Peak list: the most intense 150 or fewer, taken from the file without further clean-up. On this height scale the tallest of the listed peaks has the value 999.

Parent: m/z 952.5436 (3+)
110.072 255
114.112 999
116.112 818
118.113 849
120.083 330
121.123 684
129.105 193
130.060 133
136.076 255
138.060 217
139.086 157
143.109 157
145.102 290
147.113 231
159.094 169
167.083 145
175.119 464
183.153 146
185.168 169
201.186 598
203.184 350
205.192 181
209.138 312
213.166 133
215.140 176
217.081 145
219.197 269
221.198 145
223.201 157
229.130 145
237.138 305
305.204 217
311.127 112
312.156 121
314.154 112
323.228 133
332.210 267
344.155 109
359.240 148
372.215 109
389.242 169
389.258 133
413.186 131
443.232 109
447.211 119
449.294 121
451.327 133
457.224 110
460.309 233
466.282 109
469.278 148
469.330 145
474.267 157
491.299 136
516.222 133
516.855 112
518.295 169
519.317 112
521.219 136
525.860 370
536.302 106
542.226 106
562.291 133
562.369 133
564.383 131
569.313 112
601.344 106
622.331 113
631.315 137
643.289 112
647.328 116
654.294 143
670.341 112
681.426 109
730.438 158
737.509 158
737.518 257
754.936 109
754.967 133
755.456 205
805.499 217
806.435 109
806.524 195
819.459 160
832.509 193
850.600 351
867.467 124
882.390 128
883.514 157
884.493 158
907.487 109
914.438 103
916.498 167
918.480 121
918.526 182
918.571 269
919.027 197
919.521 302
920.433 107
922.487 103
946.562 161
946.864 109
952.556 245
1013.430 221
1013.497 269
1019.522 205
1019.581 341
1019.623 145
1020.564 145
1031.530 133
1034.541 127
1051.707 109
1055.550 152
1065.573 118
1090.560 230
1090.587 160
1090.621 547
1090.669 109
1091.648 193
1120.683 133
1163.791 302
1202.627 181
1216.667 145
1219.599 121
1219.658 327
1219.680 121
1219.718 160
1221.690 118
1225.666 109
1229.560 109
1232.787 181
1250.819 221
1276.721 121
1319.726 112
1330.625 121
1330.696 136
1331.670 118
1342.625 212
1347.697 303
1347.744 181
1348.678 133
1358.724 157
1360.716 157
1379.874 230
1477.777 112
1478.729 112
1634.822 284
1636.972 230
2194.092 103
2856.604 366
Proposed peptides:
- (itraq8)-K(itraq8)LSLLSEEQEATSTLVETIR - secure, 99%
Modified residues: an iTRAQ 8-plex tag on the N-terminus and an iTRAQ 8-plex tag on K1 | Formula: C110[13C]14H215N31[15N]2O42 | Explained intensity: 31% | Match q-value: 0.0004 | From protein: DENN domain containing 4C (DENND4C, A0ABI7YLQ2) | Residues the ladder does not order: S3-L4, S13-T14, L15-V16, T18-I19
Peak identities:
114.112  reporter
116.112  reporter
118.113  reporter
121.123  reporter
175.119  y1+
389.258  y3+
460.309  b3-H2O++
516.855  b4-H2O++
518.295  y4+
525.860  b4++
681.426  b7-H2O++
730.438  y6+
737.509  b1+
754.967  b8++
850.600  b2+
883.514  b10++
918.526  y8+
946.864  p-NH3+++
1019.581  y9+
1090.621  y10+
1163.791  b5+
1202.627  y11-NH3+
1219.658  y11+
1225.666  b17-NH3++
1250.819  b6+
1330.696  y12-NH3+
1347.697  y12+
1379.874  b7+
1636.972  b9+

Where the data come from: Taxon: Felis catus. The sample: time: 7 days post-infection. The protein sample was treated with trypsin for digestion. Spectrometer: TripleTOF 5600.